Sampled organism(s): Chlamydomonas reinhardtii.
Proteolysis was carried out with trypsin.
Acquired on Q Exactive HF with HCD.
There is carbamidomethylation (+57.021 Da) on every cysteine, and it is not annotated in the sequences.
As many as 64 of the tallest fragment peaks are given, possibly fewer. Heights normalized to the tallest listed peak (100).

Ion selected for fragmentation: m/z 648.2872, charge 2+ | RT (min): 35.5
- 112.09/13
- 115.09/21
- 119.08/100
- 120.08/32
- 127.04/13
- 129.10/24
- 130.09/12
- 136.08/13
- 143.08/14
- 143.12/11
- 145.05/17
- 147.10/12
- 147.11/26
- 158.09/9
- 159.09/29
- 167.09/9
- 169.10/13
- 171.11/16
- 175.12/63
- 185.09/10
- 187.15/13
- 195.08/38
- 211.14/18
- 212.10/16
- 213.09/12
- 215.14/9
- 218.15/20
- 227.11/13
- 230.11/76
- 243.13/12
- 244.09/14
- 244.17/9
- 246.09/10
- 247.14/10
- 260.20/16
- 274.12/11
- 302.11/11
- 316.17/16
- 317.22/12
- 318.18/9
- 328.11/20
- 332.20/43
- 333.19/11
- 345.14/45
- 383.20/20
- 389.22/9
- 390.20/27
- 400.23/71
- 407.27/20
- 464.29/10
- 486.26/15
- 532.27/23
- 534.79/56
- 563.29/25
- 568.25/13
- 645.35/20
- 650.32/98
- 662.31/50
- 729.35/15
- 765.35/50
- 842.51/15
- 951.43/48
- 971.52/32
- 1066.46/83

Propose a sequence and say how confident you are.
TQDWDSYPAGR [0.99]

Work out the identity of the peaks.
175.12 y1 +R; 400.23 y4 +PAG; 563.29 y5 +Y; 650.32 y6 +S; 765.35 y7 +D; 951.43 y8 +W; 1066.46 y9 +D; 230.11 b2 +TQ; 345.14 b3 +D; 158.09 y1-NH3; 383.20 y4-NH3; 212.10 b2-H2O; 213.09 b2-NH3; 328.11 b3-NH3; 169.10 internal-PA; 244.09 internal-QD; 274.12 internal-DW-CO; 302.11 internal-DW; 112.09 imm(R-NH3); 136.08 imm(Y); 159.09 imm(W)

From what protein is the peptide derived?
methylenetetrahydrofolate reductase (NADH) (CHLRE_10g433600v5, A0A2K3DA10), residues 345 to 355.

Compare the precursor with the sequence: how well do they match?
Theoretical m/z = 648.2862, thus error = +1.6 ppm.

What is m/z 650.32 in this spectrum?
Ion: y6. m/z: 650.32. Corresponds to the last 6 residues (SYPAGR), charge 1+.